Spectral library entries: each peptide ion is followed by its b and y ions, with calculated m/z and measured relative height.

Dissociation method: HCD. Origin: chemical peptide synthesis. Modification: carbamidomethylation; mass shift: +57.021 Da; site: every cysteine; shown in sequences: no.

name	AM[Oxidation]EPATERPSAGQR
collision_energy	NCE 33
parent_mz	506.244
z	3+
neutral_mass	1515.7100
- 175.119 33 y1
- 219.080 152 b2
- 348.122 59 b3
- 386.215 30 y7^2
- 450.736 34 y8^2
- 501.260 48 y9^2
- 536.778 57 y10^2
- 585.305 999 y11^2
- 615.321 47 y6
- 649.826 565 y12^2
- 723.344 44 y13^2

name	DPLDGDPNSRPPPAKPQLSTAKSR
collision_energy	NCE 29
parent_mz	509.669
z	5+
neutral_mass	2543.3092
- 175.119 91 y1
- 213.087 277 b2
- 262.151 44 y2
- 326.171 163 b3
- 329.858 132 y9^3
- 390.246 29 y3
- 441.198 106 b4
- 445.756 30 y8^2
- 461.283 27 y4
- 493.288 35 y14^3
- 494.283 437 y9^2
- 498.219 88 b5
- 534.241 36 b10^2
- 558.330 49 y10^2
- 613.246 67 b6
- 642.375 56 y12^2
- 644.697 999 y18^3
- 649.363 65 y6
- 683.040 47 y19^3
- 702.047 194 y20^3
- 715.339 57 b14^2
- 740.389 206 y21^3
- 762.447 43 y7
- 810.435 102 y23^3

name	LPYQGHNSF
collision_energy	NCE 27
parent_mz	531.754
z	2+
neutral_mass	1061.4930
- 166.086 58 y1
- 211.144 110 b2
- 253.118 90 y2
- 348.677 19 b6^2
- 367.161 27 y3
- 374.207 25 b3
- 405.698 149 b7^2
- 426.685 76 y7^2
- 449.214 229 b8^2
- 475.212 999 y8^2
- 502.266 26 b4
- 504.220 26 y4
- 559.287 5 b5
- 561.242 90 y5
- 689.300 83 y6
- 696.346 67 b6
- 810.389 43 b7
- 852.363 227 y7
- 897.421 15 b8
- 949.416 174 y8

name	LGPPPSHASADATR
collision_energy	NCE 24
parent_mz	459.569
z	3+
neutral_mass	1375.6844
- 171.113 102 b2
- 175.119 10 y1
- 267.138 2 y5^2
- 268.166 16 b3
- 276.167 4 y2
- 310.654 2 y6^2
- 343.685 3 b7^2
- 346.172 14 y7^2
- 347.204 52 y3
- 365.218 5 b4
- 379.203 6 b8^2
- 414.702 20 y8^2
- 422.719 2 b9^2
- 458.218 15 y9^2
- 462.231 32 y4
- 462.271 3 b5
- 506.744 192 y10^2
- 515.751 2 b11^2
- 533.268 36 y5
- 551.270 11 b12^2
- 555.270 999 y11^2
- 603.797 495 y12^2
- 620.300 90 y6
- 632.307 578 y13^2
- 691.337 41 y7
- 828.396 10 y8
- 915.428 7 y9
- 1012.481 37 y10
- 1109.533 33 y11

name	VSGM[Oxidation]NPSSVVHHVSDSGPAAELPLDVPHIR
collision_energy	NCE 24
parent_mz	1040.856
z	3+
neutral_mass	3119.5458
- 175.119 45 y1
- 391.165 30 b4
- 473.777 34 y8^2
- 505.208 57 b5
- 522.315 229 y4
- 621.383 258 y5
- 674.327 29 b13^2
- 714.404 148 y13^2
- 775.357 127 b15^2
- 818.873 54 b16^2
- 847.384 76 b17^2
- 931.429 227 b19^2
- 946.547 999 y8
- 966.947 317 b20^2
- 1031.468 642 b21^2
- 1059.631 199 y9
- 1088.010 823 b22^2
- 1123.587 105 y21^2
- 1188.674 155 y10
- 1250.592 155 b25^2
- 1259.711 102 y11
- 1300.126 155 b26^2
- 1308.680 260 y25^2
- 1365.702 38 y26^2
- 1484.822 37 y14

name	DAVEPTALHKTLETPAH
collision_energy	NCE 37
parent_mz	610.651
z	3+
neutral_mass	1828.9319
- 156.077 999 y1
- 187.071 491 b2
- 227.114 100 y2
- 286.140 188 b3
- 324.167 369 y3
- 415.182 19 b4
- 425.214 113 y4
- 517.275 81 y9^2
- 554.257 47 y5
- 573.817 29 y10^2
- 582.306 20 b11^2
- 609.336 54 y11^2
- 659.859 67 y12^2
- 667.341 37 y6
- 708.386 167 y13^2
- 768.389 105 y7
- 772.907 25 y14^2
- 896.484 95 y8
- 1033.542 88 y9
- 1146.627 18 y10

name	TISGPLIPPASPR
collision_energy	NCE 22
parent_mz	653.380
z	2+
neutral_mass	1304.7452
- 175.119 1 y1
- 215.139 73 b2
- 272.172 12 y2
- 302.171 19 b3
- 312.677 12 y6^2
- 359.193 24 b4
- 359.204 24 y3
- 369.219 2 y7^2
- 430.241 2 y4
- 456.245 3 b5
- 474.287 61 y9^2
- 502.798 21 y10^2
- 527.294 17 y5
- 546.314 48 y11^2
- 569.329 42 b6
- 602.856 3 y12^2
- 624.346 999 y6
- 682.413 180 b7
- 737.430 51 y7
- 779.466 4 b8
- 850.515 9 y8
- 947.556 59 b10
- 947.567 59 y9
- 1004.589 33 y10
- 1034.588 4 b11
- 1091.621 109 y11

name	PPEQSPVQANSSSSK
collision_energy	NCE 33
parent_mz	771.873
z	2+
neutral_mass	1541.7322
- 147.113 399 y1
- 234.145 480 y2
- 321.177 389 y3
- 324.155 258 b3
- 408.209 246 y4
- 452.214 183 b4
- 495.241 242 y5
- 539.246 658 b5
- 609.284 320 y6
- 680.321 367 y7
- 723.347 999 y14^2
- 735.367 271 b7
- 808.380 321 y8
- 863.426 350 b8
- 934.463 242 b9
- 1004.501 850 y10
- 1091.533 503 y11
- 1445.687 221 y14

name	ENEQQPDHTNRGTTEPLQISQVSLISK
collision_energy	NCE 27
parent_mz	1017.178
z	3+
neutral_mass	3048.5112
- 147.113 64 y1
- 234.145 331 y2
- 244.093 91 b2
- 347.229 132 y3
- 373.135 78 b3
- 460.313 57 y4
- 501.194 99 b4
- 547.345 148 y5
- 629.253 150 b5
- 646.413 45 y6
- 656.895 107 y12^2
- 675.295 50 b11^2
- 754.330 39 b13^2
- 774.472 25 y7
- 804.854 42 b14^2
- 861.504 193 y8
- 869.375 400 b15^2
- 917.901 44 b16^2
- 929.026 23 y17^2
- 974.443 121 b17^2
- 974.588 74 y9
- 986.047 53 y18^2
- 1036.571 122 y19^2
- 1038.473 320 b18^2
- 1095.015 223 b19^2
- 1102.647 110 y10
- 1105.100 223 y20^2
- 1138.531 98 b20^2
- 1162.614 47 y21^2
- 1211.140 999 y22^2
- 1215.731 26 y11
- 1252.094 65 b22^2
- 1275.170 81 y23^2
- 1295.610 85 b23^2
- 1312.783 237 y12
- 1339.199 50 y24^2
- 1349.583 22 b11
- 1352.152 84 b24^2
- 1403.720 30 y25^2
- 1406.604 20 b12
- 1408.694 87 b25^2
- 1441.826 30 y13
- 1452.210 33 b26^2
- 1737.742 55 b15